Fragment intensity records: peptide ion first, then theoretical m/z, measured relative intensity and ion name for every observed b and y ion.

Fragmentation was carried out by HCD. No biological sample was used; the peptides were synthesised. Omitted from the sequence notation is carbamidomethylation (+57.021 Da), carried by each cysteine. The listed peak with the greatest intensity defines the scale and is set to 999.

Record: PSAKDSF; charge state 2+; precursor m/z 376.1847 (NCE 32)
166.086:569 y1
185.092:230 b2
250.129:90 b5^2
253.118:150 y2
256.129:90 b3
293.645:100 b6^2
368.145:30 y3
496.240:769 y4
499.251:110 b5
567.277:330 y5
586.283:90 b6
654.309:999 y6

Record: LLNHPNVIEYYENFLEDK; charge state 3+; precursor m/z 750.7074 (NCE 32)
147.113:89 y1
227.175:45 b2
262.140:253 y2
341.218:30 b3
345.190:45 b6^2
391.182:224 y3
394.724:89 b7^2
451.266:45 b8^2
478.277:239 b4
504.266:283 y4
515.788:45 b9^2
529.245:30 y8^2
597.319:30 b10^2
651.335:179 y5
689.373:253 b6
765.378:403 y6
788.441:999 b7
873.928:15 b14^2
894.420:537 y7
901.525:313 b8
1030.568:656 b9
1057.484:432 y8
1193.631:253 b10
1220.547:253 y9
1349.590:179 y10
1356.695:30 b11
1462.674:15 y11

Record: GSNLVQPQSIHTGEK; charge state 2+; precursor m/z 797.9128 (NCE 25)
259.104:130 b3
333.177:30 y3
372.188:300 b4
434.225:50 y4
471.256:250 b5
498.759:30 y9^2
562.788:40 y10^2
571.283:90 y5
581.304:40 b11^2
599.315:150 b6
612.323:40 y11^2
668.865:30 y12^2
684.367:20 y6
725.886:40 y13^2
771.400:60 y7
899.458:20 y8
996.511:999 y9
1024.542:20 b10
1124.569:320 y10
1161.601:20 b11
1223.638:200 y11
1262.649:20 b12
1448.713:10 b14

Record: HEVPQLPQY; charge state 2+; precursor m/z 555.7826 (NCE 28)
182.081:130 y1
267.109:80 b2
296.148:40 b5^2
310.140:70 y2
352.690:50 b6^2
366.177:330 b3
401.216:20 b7^2
407.193:839 y3
463.230:10 b4
520.277:50 y4
591.289:270 b5
704.373:999 b6
745.388:40 y6
801.425:30 b7
929.484:120 b8

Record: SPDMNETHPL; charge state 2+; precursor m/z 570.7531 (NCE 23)
185.092:220 b2
229.155:829 y2
300.119:350 b3
366.214:120 y3
431.159:230 b4
467.261:150 y4
478.711:80 y8^2
527.237:999 y9^2
545.202:80 b5
596.304:190 y5
674.245:90 b6
710.347:639 y6
841.387:270 y7
912.352:500 b8
956.414:619 y8

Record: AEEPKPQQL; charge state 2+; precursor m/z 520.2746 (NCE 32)
132.102:90 y1
201.087:999 b2
260.160:100 y2
330.130:110 b3
355.713:70 y6^2
454.727:20 b8^2
485.272:559 y4
613.367:100 y5
710.420:619 y6
780.389:90 b7
839.462:170 y7
908.447:30 b8

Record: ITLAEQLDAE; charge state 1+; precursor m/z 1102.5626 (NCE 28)
148.060:80 y1
215.139:130 b2
219.098:100 y2
328.223:150 b3
334.124:60 y3
399.260:370 b4
447.209:100 y4
528.303:440 b5
575.267:380 y5
656.361:999 b6
704.310:110 y6
769.445:460 b7
884.472:420 b8
955.509:300 b9

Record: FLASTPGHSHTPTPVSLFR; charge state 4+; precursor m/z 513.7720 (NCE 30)
175.119:110 y1
261.160:470 b2
322.187:90 y2
332.197:90 b3
359.716:509 y6^2
435.271:100 y3
458.766:110 y8^2
511.604:150 y14^3
522.303:979 y4
545.286:20 y15^3
568.778:70 b11^2
574.297:20 y16^3
597.976:80 y17^3
621.372:240 y5
667.828:120 b13^2
689.865:30 y12^2
718.425:999 y6
766.902:509 y14^2
817.426:70 y15^2
819.472:60 y7
860.942:90 y16^2
896.460:70 y17^2
916.525:320 y8
1017.573:20 y9

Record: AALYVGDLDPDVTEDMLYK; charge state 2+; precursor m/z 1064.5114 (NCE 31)
143.081:50 b2
147.113:50 y1
256.166:679 b3
310.176:90 y2
419.229:270 b4
423.260:50 y3
518.297:100 b5
554.301:120 y4
575.319:20 b6
605.787:30 y10^2
663.300:50 y11^2
669.328:90 y5
690.346:50 b7
798.370:80 y6
803.430:20 b8
899.418:170 y7
918.457:20 b9
998.486:130 y8
1113.513:50 y9
1210.566:999 y10
1325.593:240 y11
1438.677:130 y12
1553.704:90 y13
1610.725:430 y14
1709.794:130 y15
1872.857:10 y16

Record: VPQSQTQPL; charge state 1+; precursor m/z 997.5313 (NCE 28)
132.102:10 y1
197.128:30 b2
229.155:90 y2
325.187:60 b3
357.213:20 y3
412.219:60 b4
540.278:220 b5
586.320:20 y5
641.325:230 b6
673.352:30 y6
769.384:999 b7
801.410:10 y7
866.437:30 b8
898.463:120 y8

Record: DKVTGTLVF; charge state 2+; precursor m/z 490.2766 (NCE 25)
166.086:849 y1
244.129:30 b2
265.155:210 y2
343.198:40 b3
358.203:50 b7^2
407.737:30 b8^2
444.245:50 b4
501.267:10 b5
602.314:160 b6
715.398:999 b7
814.467:619 b8

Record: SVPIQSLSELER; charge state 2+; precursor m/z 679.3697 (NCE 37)
175.119:240 y1
187.108:90 b2
284.160:60 b3
304.162:50 y2
417.246:150 y3
481.251:10 y8^2
546.288:80 y4
586.320:60 y10^2
633.320:380 y5
746.404:200 y6
833.436:769 y7
961.495:999 y8
1074.579:240 y9
1171.632:290 y10

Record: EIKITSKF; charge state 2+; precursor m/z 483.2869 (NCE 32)
166.086:999 y1
243.134:110 b2
294.181:430 y2
362.224:390 y6^2
371.229:100 b3
381.213:280 y3
400.747:370 b7^2
418.766:130 y7^2
482.261:759 y4
484.313:220 b4
585.361:80 b5
595.345:609 y5
672.393:70 b6
723.440:679 y6
800.488:140 b7

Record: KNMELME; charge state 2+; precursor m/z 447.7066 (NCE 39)
148.060:999 y1
243.145:120 b2
279.101:130 y2
374.186:180 b3
503.228:140 b4
616.312:150 b5